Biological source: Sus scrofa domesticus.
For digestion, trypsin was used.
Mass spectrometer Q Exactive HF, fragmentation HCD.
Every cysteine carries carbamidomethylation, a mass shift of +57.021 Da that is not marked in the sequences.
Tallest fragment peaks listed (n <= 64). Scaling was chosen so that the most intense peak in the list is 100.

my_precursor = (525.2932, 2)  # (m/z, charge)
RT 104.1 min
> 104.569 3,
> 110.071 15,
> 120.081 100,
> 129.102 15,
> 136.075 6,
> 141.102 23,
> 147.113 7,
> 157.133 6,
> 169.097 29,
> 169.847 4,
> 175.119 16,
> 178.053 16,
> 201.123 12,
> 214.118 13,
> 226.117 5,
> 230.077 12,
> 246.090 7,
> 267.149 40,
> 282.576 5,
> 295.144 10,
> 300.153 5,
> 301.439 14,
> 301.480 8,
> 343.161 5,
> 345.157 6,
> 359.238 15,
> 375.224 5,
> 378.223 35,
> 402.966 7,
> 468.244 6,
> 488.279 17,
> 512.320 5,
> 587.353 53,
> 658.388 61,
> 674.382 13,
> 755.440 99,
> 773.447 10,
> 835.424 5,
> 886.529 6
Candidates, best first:
1. FFPAVEALR - 99%
Chemical formula: C51H76N12O12
Monoisotopic mass: 1048.5706 Da
Error: +1.2 ppm
Matched intensity: 71%
Observed mass: 1048.572 Da
Peak annotations: immonium F 120.081, int. PA-CO 141.102, int. PA 169.097, y1 175.119, a2 267.149, b2 295.144, int. AVE 300.153, y3 359.238, y7++ 378.223, int. PAVEA 468.244, y4 488.279, y5 587.353, y6 658.388, y7 755.440